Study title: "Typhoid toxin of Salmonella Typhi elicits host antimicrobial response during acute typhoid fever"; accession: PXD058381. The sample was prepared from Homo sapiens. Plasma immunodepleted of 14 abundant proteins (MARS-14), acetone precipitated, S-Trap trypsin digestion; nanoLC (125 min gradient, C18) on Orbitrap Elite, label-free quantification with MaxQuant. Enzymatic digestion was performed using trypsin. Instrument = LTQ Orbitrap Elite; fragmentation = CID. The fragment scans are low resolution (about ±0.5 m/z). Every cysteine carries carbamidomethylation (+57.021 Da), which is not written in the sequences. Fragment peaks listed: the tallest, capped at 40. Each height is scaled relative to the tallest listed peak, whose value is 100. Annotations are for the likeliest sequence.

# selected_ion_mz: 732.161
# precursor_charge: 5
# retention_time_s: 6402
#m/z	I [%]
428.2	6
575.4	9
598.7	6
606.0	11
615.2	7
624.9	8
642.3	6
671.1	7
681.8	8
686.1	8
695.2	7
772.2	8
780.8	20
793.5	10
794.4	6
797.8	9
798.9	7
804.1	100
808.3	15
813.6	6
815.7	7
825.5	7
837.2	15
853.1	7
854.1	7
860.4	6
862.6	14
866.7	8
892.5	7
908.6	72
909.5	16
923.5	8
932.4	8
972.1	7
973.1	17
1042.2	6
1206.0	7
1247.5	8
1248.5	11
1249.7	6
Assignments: 428.2 = b4-H2O+ | 575.4 = b5-H2O+ or b10++ | 780.8 = y12++ | 793.5 = b7+ | 794.4 = b7+ M+1 | 797.8 = y21-H2O+++ | 804.1 = y21+++ | 837.2 = y22+++ | 892.5 = b8+ | 908.6 = y15++ | 1248.5 = b11+
Assignment: ECVGFEAVQEVPVGLVQPASATLYDYYNPERR (prob. 90%)
PTMs: only the fixed ones; Chemical formula: C163H246N42O52S; Intensity explained: 52%; Bond coverage: 6 of 31; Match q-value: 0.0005; Stretches of unproven order: E1-A7, Q9-E10, P12-Q17, P18-S20, A21-R32